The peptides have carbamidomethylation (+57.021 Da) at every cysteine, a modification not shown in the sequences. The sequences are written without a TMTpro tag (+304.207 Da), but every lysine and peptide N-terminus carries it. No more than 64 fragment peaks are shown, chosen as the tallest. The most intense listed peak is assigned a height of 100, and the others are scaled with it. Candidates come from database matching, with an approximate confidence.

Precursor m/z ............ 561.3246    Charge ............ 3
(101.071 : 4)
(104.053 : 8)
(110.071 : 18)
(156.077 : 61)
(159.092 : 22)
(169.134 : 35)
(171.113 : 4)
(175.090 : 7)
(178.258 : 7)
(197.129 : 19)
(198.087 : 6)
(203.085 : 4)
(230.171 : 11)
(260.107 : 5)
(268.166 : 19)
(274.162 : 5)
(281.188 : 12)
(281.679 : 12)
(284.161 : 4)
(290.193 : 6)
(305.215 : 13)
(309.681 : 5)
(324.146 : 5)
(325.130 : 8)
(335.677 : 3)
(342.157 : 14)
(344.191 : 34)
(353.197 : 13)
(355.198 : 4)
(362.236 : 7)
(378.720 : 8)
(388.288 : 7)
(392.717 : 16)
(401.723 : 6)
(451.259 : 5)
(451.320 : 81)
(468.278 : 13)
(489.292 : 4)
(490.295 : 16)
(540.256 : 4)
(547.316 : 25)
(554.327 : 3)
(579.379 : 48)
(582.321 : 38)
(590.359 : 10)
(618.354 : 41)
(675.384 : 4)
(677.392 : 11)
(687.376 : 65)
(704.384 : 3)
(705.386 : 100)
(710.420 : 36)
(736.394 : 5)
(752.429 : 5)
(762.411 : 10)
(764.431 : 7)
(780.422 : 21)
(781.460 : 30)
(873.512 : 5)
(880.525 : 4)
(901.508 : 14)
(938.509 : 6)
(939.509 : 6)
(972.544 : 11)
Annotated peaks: 451.32 [y(1) +K], 579.38 [y(2) +Q], 290.19 [y(2)++], 710.42 [y(3) +M], 781.46 [y(4) +A], 880.53 [y(5) +V], 489.29 [y(6)++ +P], 362.24 [b(1) +G], 490.30 [b(2) +Q], 547.32 [b(3) +G], 618.35 [b(4) +A], 705.39 [b(5) +S], 901.51 [b(7) +PV], 972.54 [b(8) +A], 281.68 [y(2)-NH3++], 764.43 [y(4)-NH3], 687.38 [b(5)-H2O], 590.36 [a(4)], 677.39 [a(5)], 873.51 [a(7)], 169.13 [PV-CO internal], 171.11 [VA internal], 175.09 [AM-CO internal], 197.13 [PV internal], 203.09 [AM internal], 260.11 [MQ internal], 268.17 [PVA internal], 284.16 [SPV internal], 355.20 [ASPV internal], 101.07 [imm(Q)], 104.05 [imm(M)], 305.22 [whole tag]
First choice: GQGASPVAMQK 99%
Modifications: only the fixed ones
Bond coverage: 10 of 10
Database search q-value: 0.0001
Protein's organism: Mus musculus
Residues whose order the peaks leave open: none

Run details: Taxonomy: Mus musculus. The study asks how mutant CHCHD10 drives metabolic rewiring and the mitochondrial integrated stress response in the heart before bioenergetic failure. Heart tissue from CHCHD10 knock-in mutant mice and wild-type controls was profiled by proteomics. Experimental condition: material: heart. Protein digestion was performed with trypsin. Note that the data were acquired on Orbitrap Fusion Lumos with HCD fragmentation.